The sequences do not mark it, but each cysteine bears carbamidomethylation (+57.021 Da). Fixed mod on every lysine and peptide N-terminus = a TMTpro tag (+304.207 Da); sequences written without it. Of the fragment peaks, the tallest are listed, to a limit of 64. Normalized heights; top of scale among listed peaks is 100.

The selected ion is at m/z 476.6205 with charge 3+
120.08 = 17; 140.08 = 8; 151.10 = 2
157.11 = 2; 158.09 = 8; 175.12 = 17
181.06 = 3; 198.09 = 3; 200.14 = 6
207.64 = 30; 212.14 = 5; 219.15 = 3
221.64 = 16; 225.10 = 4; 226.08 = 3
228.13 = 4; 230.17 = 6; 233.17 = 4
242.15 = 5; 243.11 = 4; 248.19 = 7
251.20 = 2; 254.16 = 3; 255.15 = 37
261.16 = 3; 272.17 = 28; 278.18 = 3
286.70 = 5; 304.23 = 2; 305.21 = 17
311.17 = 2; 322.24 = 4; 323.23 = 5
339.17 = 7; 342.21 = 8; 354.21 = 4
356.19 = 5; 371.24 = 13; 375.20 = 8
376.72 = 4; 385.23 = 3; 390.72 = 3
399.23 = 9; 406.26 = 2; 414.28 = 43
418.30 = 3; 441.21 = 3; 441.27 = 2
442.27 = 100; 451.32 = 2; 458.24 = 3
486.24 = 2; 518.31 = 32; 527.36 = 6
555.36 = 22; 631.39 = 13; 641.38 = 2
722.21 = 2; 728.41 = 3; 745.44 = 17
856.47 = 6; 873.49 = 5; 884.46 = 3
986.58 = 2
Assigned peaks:
- b1+, 442.27
- a1+, 414.28
- y2-NH3+, 255.15
- y4+, 518.31
- y2+, 272.17
- b2+, 555.36
- y1+, 175.12
- whole tag, 305.21
- y6+, 745.44
- imm(F), 120.08
- b1++, 221.64
- y5+, 631.39
- y3+, 371.24
- b4++, 399.23
- int. NLF, 375.20
- b3++, 342.21
- y1-NH3+, 158.09
- int. NL-CO, 200.14
- a2+, 527.36
- y7-NH3+, 856.47
- y7+, 873.49
- int. LQN, 356.19
- int. LQ, 242.15
- int. QN, 243.11
- int. NL, 228.13
- y3-NH3+, 354.21
- int. LF-CO, 233.17
- y6-NH3+, 728.41
- y2-H2O+, 254.16
- int. LF, 261.16
- b2++, 278.18
- b4-NH3++, 390.72
- y8+, 986.58
- y1-H2O+, 157.11
Proposed peptides:
* HLQNLFVPR [0.99]
Mods: only the fixed ones
Monoisotopic mass: 1426.8370 Da
Bond coverage: 8 of 8
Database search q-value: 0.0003
Taxon: Rattus norvegicus
Precursor neutral mass: 1426.840 Da
Residues the ladder does not order: none

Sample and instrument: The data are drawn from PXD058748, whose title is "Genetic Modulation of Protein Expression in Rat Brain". The material is from Rattus norvegicus. The sample: material: whole brain. The peptides result from digestion with trypsin. Fragment spectra were generated by HCD and measured on Orbitrap Fusion.